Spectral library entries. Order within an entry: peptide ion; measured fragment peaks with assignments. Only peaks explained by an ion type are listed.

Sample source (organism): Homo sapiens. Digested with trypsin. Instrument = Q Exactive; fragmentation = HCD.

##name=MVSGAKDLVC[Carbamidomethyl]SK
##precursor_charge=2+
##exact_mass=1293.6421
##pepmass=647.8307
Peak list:
104.053, int 199 [M immonium];
129.102, int 347 [y(1)-H2O];
130.086, int 69 [y(1)-NH3];
133.043, int 92 [C(cam) immonium];
145.060, int 17 [int SG];
147.113, int 116 [y(1)];
187.107, int 18 [int VS];
200.139, int 19 [int AK];
203.121, int 999 [a(2)];
216.097, int 19 [int SGA];
216.134, int 20 [y(2)-H2O];
229.118, int 19 [int DL];
231.116, int 272 [b(2)];
234.145, int 222 [y(2)];
244.129, int 16 [int KD];
315.165, int 16 [int AKD];
318.148, int 39 [b(3)];
328.186, int 17 [int DLV];
347.137, int 32 [int VC[Carbamidomethyl]S];
376.163, int 20 [y(3)-H2O];
394.175, int 266 [y(3)];
425.227, int 40 [y(7)(2+)];
446.205, int 30 [b(5)];
456.279, int 40 [int KDLV];
460.746, int 18 [y(8)(2+)];
489.258, int 73 [y(9)(2+)];
493.242, int 104 [y(4)];
523.767, int 43 [y(10)-H2O(2+)];
532.773, int 524 [y(10)(2+)];
582.306, int 183 [y(11)(2+)];
606.325, int 104 [y(5)];
638.821, int 40 [precursor-H2O(2+)];
671.313, int 16 [b(7)-H2O];
689.325, int 44 [b(7)];
703.340, int 29 [y(6)-H2O];
721.352, int 188 [y(6)];
802.412, int 67 [b(8)];
849.449, int 162 [y(7)];
901.479, int 88 [b(9)];
920.484, int 69 [y(8)];
977.503, int 177 [y(9)];
1046.524, int 58 [y(10)-H2O];
1061.508, int 35 [b(10)];
1064.537, int 703 [y(10)];
1163.607, int 70 [y(11)]
$$$$
Confidence: confident

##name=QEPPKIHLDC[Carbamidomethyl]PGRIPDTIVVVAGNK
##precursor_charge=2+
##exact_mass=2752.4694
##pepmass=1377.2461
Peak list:
129.102, int 14 [y(1)-H2O];
261.155, int 13 [y(2)];
318.177, int 27 [y(3)];
323.207, int 73 [int PPK];
389.214, int 65 [y(4)];
436.291, int 18 [int PPKI];
488.282, int 73 [y(5)];
587.349, int 59 [y(6)];
676.364, int 39 [b(6)-NH3];
686.421, int 42 [y(7)];
693.391, int 22 [b(6)];
813.423, int 22 [b(7)-NH3];
900.549, int 98 [y(9)];
926.508, int 14 [b(8)-NH3];
1026.021, int 17 [b(18)-NH3(2+)];
1031.046, int 17 [y(19)(2+)];
1040.550, int 36 [b(9)-H2O];
1041.536, int 102 [b(9)-NH3];
1058.559, int 39 [b(9)];
1075.555, int 40 [b(19)-NH3(2+)];
1087.586, int 14 [y(20)(2+)];
1112.628, int 43 [y(11)];
1125.089, int 60 [b(20)-NH3(2+)];
1133.602, int 17 [b(20)(2+)];
1134.103, int 26 [b(20)(2+) iso1];
1174.133, int 14 [b(21)-H2O(2+)];
1174.624, int 71 [b(21)-NH3(2+)];
1183.137, int 26 [b(21)(2+)];
1210.144, int 57 [b(22)-NH3(2+)];
1218.663, int 18 [b(22)(2+)];
1238.653, int 19 [b(23)-NH3(2+)];
1239.679, int 26 [y(23)-H2O(2+)];
1240.180, int 59 [y(23)-NH3(2+)];
1248.689, int 350 [y(23)(2+)];
1295.677, int 52 [b(24)-NH3(2+)];
1304.191, int 25 [b(24)(2+)];
1304.686, int 64 [y(24)-NH3(2+)];
1368.235, int 213 [precursor-H2O(2+)];
1368.729, int 999 [precursor-NH3(2+)];
1535.887, int 29 [y(15)];
1624.826, int 13 [b(14)-NH3];
1678.899, int 13 [y(16)-NH3];
1695.920, int 111 [y(16)];
1810.949, int 23 [y(17)];
1836.912, int 25 [b(16)-NH3];
1853.931, int 21 [b(16)];
1924.039, int 14 [y(18)];
2061.094, int 35 [y(19)]
$$$$
Confidence: confident

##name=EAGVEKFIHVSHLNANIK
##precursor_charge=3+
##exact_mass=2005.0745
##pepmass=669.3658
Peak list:
102.055, int 290 [a(1)];
110.071, int 515 [H immonium];
120.081, int 246 [F immonium];
129.102, int 999 [y(1)-H2O];
130.086, int 304 [y(1)-NH3];
147.113, int 494 [y(1)];
173.092, int 289 [a(2)];
183.076, int 344 [b(2)-H2O];
258.108, int 191 [b(3)];
448.749, int 145 [y(8)(2+)];
497.259, int 136 [b(9)-H2O(2+)];
559.319, int 194 [y(5)];
602.670, int 147 [y(16)(3+)];
663.695, int 537 [precursor-NH3(3+)];
672.403, int 235 [y(6)];
760.935, int 150 [y(13)(2+)];
761.376, int 308 [b(7)];
809.464, int 165 [y(7)];
825.457, int 299 [y(14)(2+)];
856.453, int 157 [b(8)-H2O];
864.944, int 176 [b(16)-H2O(2+)];
873.951, int 185 [b(16)(2+)];
874.457, int 253 [b(8)];
896.494, int 546 [y(8)];
903.504, int 179 [y(16)(2+)];
995.560, int 234 [y(9)];
1132.623, int 155 [y(10)]
$$$$
Confidence: confident